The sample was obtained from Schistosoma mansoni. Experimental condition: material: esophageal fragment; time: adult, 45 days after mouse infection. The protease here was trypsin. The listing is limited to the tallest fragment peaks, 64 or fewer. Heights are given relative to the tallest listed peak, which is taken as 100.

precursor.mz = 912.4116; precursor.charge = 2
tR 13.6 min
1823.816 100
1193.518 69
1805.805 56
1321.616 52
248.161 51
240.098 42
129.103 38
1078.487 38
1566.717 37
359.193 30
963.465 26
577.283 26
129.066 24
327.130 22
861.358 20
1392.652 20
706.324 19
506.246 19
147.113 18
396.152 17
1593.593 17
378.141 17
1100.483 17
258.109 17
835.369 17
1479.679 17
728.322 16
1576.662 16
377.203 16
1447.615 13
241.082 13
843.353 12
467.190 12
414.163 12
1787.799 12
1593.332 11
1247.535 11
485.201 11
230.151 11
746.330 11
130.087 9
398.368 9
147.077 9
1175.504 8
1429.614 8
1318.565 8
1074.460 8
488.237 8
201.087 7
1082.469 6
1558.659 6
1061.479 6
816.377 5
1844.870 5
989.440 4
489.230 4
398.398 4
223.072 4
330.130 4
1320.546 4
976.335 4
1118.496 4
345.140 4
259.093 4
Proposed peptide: EQSSAKDDKEEAEETK
Probability correct: 0.99
Modified residues: none
Mass error: +1.0 ppm
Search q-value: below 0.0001
Observed mass: 1822.809 Da
Fragment matches: y1-H2O at 129.103, y1-NH3 at 130.087, y1 at 147.113, EA internal at 201.087, y2-H2O at 230.151, b2-H2O at 240.098, b2-NH3 at 241.082, y2 at 248.161, b2 at 258.109, EE internal at 259.093, b3-H2O at 327.130, EEA internal at 330.130, b3 at 345.140, y3-H2O at 359.193, y3 at 377.203, b4-H2O at 414.163, b5-H2O at 485.201, y4-H2O at 488.237, y4 at 506.246, y5 at 577.283, y6 at 706.324, b7-H2O at 728.322, b7 at 746.330, y7 at 835.369, b8-H2O at 843.353, b8 at 861.358, y8 at 963.465, y9 at 1078.487, b10-H2O at 1100.483, b10 at 1118.496, y10-H2O at 1175.504, y10 at 1193.518, b11 at 1247.535, b12 at 1318.565, y11 at 1321.616, y12 at 1392.652, b13-H2O at 1429.614, b13 at 1447.615, y13 at 1479.679, b14-H2O at 1558.659, y14 at 1566.717, b14 at 1576.662, precursor at 1823.816